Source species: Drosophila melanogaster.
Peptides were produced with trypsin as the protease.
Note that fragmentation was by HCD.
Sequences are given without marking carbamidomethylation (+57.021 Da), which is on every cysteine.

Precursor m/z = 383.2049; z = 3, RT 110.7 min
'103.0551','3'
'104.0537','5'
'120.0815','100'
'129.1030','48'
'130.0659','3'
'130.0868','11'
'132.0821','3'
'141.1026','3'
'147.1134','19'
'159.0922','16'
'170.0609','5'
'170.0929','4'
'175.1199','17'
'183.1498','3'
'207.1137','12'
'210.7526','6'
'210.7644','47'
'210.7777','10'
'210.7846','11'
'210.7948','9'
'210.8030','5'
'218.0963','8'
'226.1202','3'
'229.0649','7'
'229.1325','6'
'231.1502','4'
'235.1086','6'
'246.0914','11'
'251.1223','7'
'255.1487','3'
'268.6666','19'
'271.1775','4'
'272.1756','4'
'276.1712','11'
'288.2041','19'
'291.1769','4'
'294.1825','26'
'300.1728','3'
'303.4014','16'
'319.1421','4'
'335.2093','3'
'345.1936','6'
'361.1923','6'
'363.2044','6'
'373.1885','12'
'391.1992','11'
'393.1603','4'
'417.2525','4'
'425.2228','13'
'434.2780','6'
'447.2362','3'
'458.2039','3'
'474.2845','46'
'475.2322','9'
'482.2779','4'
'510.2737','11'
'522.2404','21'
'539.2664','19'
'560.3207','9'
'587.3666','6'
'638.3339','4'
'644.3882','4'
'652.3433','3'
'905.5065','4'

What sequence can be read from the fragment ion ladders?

Neutral mass 1146.593 Da (precursor m/z 383.2049, 3+).

y ions: C-terminus first, starting mass water plus a proton (19.018):
y1 147.1134: +128.0956 = K
y2 294.1825: +147.0691 = F
y3 425.2228: +131.0403 = M
y4 539.2664: +114.0436 = N
y5 638.3339: +99.0675 = V
Taking the last y ion from MH+ leaves 509.27 = a gap, left open

b ladder, read from the N-terminal end, beginning with a proton (1.007):
b2 276.1712: +275.1639 = perhaps F + K (order unknown)
b3 363.2044: +87.0332 = S
b4 510.2737: +147.0693 = F

The steps fix [gap 275.1639]SFVNMFK, where a mass stands for residues that they leave open.

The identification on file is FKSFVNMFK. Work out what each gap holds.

275.1639: FK, 275.163 by calculation
Whole peptide: calculated 1146.590 Da, measured 1146.593.

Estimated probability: 99%
Fragment assignments: 120.08 (imm(F)) | 129.10 (y1-H2O+) | 294.18 (y2+) | 522.24 (y4-NH3+) | 147.11 (y1+) | 539.27 (y4+) | 425.22 (y3+) | 130.09 (y1-NH3+) | 510.27 (b4+) | 276.17 (b2+) | 363.20 (b3+) | 345.19 (b3-H2O+) | 104.05 (imm(M)) | 638.33 (y5+) | 482.28 (a4+) | 393.16 (int(NMF)) | 335.21 (a3+)
Likely interfering peptide: IKNFGIWLR, charge 3, m/z 382.90; its peaks: 175.12 (y1+) | 288.20 (y2+) | 474.28 (y3+) | 560.32 (b5+) | 587.37 (y4+) | 644.39 (y5+) | 905.51 (y7+)